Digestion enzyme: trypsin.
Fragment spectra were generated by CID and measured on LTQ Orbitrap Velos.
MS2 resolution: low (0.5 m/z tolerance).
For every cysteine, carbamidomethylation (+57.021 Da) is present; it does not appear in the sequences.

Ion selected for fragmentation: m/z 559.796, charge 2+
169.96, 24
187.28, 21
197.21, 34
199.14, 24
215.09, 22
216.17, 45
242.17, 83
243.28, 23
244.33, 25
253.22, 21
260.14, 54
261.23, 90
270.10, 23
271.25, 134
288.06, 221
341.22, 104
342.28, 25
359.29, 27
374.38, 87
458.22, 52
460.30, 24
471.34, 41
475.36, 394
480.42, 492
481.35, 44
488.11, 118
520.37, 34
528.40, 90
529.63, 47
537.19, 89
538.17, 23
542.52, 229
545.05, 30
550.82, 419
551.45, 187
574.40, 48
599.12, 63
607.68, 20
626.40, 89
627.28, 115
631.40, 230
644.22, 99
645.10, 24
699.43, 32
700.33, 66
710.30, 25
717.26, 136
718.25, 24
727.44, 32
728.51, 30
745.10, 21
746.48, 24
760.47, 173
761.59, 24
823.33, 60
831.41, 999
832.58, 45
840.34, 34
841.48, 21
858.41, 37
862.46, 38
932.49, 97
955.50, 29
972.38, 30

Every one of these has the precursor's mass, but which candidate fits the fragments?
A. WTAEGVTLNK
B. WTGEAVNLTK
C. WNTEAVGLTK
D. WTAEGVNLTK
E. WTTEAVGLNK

A

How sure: 0.99
Peak labels: 260.14 -> a2, 261.23 -> y2, 270.10 -> b2-18, 288.06 -> b2, 341.22 -> b3-18, 359.29 -> b3, 374.38 -> y3, 460.30 -> a4, 475.36 -> y4, 488.11 -> b4, 550.82 -> precursor-18^2, 574.40 -> y5, 626.40 -> b6-18, 631.40 -> y6, 644.22 -> b6, 645.10 -> b6 M+1, 727.44 -> b7-18, 760.47 -> y7, 761.59 -> y7 M+1, 831.41 -> y8, 832.58 -> y8 M+1, 840.34 -> b8-18, 841.48 -> b8-18 M+1, 858.41 -> b8, 932.49 -> y9, 955.50 -> b9-17, 972.38 -> b9